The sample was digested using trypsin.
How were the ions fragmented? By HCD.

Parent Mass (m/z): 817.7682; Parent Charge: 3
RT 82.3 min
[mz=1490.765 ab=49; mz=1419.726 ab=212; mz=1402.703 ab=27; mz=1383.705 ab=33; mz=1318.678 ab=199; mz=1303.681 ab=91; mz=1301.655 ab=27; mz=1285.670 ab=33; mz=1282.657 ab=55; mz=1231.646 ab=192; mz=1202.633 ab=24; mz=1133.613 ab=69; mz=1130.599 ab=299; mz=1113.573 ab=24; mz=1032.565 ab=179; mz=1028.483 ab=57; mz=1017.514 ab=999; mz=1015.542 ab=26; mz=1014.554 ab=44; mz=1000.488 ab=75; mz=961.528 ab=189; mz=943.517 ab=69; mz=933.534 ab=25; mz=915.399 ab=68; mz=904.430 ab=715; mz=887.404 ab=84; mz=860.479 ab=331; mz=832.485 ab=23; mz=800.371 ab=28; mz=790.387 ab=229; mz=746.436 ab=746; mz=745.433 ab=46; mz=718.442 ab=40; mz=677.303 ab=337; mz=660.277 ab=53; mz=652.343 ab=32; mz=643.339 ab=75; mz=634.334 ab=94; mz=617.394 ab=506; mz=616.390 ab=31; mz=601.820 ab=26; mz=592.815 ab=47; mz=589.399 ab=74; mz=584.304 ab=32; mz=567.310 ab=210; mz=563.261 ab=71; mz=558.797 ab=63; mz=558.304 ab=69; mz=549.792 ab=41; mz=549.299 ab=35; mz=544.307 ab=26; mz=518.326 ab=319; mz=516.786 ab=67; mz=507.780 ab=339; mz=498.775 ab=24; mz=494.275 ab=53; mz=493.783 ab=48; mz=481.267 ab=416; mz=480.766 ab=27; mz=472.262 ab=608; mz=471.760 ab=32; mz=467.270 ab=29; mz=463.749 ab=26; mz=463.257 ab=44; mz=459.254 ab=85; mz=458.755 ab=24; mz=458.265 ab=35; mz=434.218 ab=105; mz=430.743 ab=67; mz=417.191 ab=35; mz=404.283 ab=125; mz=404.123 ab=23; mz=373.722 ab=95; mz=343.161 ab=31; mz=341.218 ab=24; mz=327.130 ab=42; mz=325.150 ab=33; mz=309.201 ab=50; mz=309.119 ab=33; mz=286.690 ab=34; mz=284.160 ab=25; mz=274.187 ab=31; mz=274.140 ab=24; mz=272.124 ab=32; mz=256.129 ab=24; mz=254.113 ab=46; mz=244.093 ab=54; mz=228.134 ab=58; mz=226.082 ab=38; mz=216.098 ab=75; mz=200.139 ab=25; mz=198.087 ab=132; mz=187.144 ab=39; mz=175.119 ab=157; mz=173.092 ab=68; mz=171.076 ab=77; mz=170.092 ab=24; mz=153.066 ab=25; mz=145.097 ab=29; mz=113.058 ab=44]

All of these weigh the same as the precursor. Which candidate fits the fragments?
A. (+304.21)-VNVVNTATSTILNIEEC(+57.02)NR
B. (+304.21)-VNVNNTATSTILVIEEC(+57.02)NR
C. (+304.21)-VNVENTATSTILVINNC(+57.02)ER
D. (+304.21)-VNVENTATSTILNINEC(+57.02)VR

Candidate D: (+304.21)-VNVENTATSTILNINEC(+57.02)VR.

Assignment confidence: 0.99
Peak labels: 145.097 internal TA-CO; 173.092 internal TA; 175.119 y1+; 198.087 internal NT-H2O; 200.139 internal LN-CO; 216.098 internal NT; 226.082 internal EN-H2O; 228.134 internal LN; 244.093 internal EN; 256.129 internal TAT-H2O; 274.140 internal TAT; 274.187 y2+; 325.150 internal NVE-H2O; 341.218 internal ILN; 343.161 internal NVE; 404.123 internal NEC(+57.02); 404.283 b1+; 417.191 y3-NH3+; 434.218 y3+; 518.326 b2+; 563.261 y4+; 589.399 a3+; 617.394 b3+; 660.277 y5-NH3+; 677.303 y5+; 718.442 a4+; 746.436 b4+; 790.387 y6+; 832.485 a5+; 860.479 b5+; 887.404 y7-NH3+; 904.430 y7+; 933.534 a6+; 943.517 b6-H2O+; 961.528 b6+; 1000.488 y8-NH3+; 1014.554 b7-H2O+; 1015.542 b7-NH3+; 1017.514 y8+; 1032.565 b7+; 1113.573 y9-NH3+; 1130.599 y9+; 1133.613 b8+; 1202.633 b9-H2O+; 1231.646 y10+; 1301.655 y11-NH3+; 1303.681 b10-H2O+; 1318.678 y11+; 1402.703 y12-NH3+; 1419.726 y12+; 1490.765 y13+